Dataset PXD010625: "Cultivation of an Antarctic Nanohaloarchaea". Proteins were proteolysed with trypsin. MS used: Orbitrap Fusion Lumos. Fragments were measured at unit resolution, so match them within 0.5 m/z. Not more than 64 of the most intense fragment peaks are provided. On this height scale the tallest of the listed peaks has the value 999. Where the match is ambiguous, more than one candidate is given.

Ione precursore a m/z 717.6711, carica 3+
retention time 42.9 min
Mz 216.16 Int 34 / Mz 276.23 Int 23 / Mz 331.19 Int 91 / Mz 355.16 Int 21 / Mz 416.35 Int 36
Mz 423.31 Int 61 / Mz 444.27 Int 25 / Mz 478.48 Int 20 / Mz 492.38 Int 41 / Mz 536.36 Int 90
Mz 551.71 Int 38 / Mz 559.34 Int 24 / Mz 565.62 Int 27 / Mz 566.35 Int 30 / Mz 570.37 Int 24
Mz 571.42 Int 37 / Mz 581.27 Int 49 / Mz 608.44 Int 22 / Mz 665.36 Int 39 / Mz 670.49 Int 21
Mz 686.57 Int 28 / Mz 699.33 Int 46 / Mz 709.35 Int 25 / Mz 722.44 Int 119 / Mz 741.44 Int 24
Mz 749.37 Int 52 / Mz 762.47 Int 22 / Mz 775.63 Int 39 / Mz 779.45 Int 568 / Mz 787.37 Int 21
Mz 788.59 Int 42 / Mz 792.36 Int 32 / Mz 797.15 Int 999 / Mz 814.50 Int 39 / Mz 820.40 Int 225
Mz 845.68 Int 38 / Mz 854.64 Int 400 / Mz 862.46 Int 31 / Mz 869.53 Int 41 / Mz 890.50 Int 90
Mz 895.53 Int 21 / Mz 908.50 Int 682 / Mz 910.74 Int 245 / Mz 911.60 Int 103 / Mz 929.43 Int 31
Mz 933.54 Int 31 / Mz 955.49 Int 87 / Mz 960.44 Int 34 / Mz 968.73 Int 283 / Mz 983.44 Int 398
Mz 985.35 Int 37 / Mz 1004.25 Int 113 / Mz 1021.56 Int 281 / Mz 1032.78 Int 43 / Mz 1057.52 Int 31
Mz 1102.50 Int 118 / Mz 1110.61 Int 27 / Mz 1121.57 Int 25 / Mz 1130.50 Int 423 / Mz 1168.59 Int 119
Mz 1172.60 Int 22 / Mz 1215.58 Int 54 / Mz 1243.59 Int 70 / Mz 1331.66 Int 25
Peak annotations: 276.23: y2 | 423.31: y3 | 536.36: y4 | 665.36: y5 | 722.44: y6 | 779.45: y7 | 908.50: y8 | 1021.56: y9 | 1168.59: y10 | 1331.66: y11 | 854.64: y15(2+) | 910.74: y16(2+) | 968.73: y17(2+) | 1004.25: y18(2+) | 216.16: b3 | 331.19: b4 | 444.27: b5 | 581.27: b6 | 749.37: b8 | 820.40: b9 | 983.44: b10 | 492.38: b10(2+) | 1130.50: b11 | 1243.59: b12 | 762.47: y7-NH3 | 890.50: y8-H2O | 929.43: b18-H2O(2+) | 792.36: a9 | 955.49: a10 | 1102.50: a11
Candidate: SGADIDPAAYFIEGGELFTR + a sodium ion in place of a proton (+21.982 Da) (site open)
How sure: good, 90%
Measured neutral mass: 2149.991 Da